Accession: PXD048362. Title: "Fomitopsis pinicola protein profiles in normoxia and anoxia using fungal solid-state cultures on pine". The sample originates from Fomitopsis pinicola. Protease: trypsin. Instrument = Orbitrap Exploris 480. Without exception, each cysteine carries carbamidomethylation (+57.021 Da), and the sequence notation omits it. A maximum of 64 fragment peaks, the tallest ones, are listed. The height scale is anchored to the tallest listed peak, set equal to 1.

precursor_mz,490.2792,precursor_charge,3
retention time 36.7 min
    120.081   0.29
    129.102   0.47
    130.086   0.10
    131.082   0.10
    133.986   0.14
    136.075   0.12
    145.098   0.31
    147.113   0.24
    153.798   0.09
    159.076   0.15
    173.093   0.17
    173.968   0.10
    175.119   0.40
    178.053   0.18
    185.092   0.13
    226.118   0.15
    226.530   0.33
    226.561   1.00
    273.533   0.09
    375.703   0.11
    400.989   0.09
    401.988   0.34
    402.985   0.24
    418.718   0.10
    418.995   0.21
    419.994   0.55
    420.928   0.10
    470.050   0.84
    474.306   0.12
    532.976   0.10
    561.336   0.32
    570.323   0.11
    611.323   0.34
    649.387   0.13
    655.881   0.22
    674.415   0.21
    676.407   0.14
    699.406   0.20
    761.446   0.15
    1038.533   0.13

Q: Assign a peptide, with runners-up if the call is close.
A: ASARPQPSLSSLVR
How sure: very strong

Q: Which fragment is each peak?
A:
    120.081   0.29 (unassigned)
    129.102   0.47 (unassigned)
    130.086   0.10 (unassigned)
    131.082   0.10 (a2)
    133.986   0.14 (unassigned)
    136.075   0.12 (unassigned)
    145.098   0.31 (unassigned)
    147.113   0.24 (unassigned)
    153.798   0.09 (unassigned)
    159.076   0.15 (b2)
    173.093   0.17 (unassigned)
    173.968   0.10 (unassigned)
    175.119   0.40 (y1)
    178.053   0.18 (unassigned)
    185.092   0.13 (unassigned)
    226.118   0.15 (unassigned)
    226.530   0.33 (unassigned)
    226.561   1.00 (unassigned)
    273.533   0.09 (unassigned)
    375.703   0.11 (unassigned)
    400.989   0.09 (unassigned)
    401.988   0.34 (unassigned)
    402.985   0.24 (unassigned)
    418.718   0.10 (unassigned)
    418.995   0.21 (unassigned)
    419.994   0.55 (unassigned)
    420.928   0.10 (unassigned)
    470.050   0.84 (unassigned)
    474.306   0.12 (y4)
    532.976   0.10 (unassigned)
    561.336   0.32 (y5)
    570.323   0.11 (unassigned)
    611.323   0.34 (b6)
    649.387   0.13 (unassigned)
    655.881   0.22 (y12++)
    674.415   0.21 (y6)
    676.407   0.14 (unassigned)
    699.406   0.20 (y13++)
    761.446   0.15 (y7)
    1038.533   0.13 (unassigned)

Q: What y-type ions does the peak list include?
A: y1, y4, y5, y6, y7, y12 and y13.

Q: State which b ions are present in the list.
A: b2 and b6.

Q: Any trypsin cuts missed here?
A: There are none.

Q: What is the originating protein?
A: Proline dehydrogenase (FOMPIDRAFT_162757, S8DP62, Fomitopsis schrenkii), residues 76 to 89.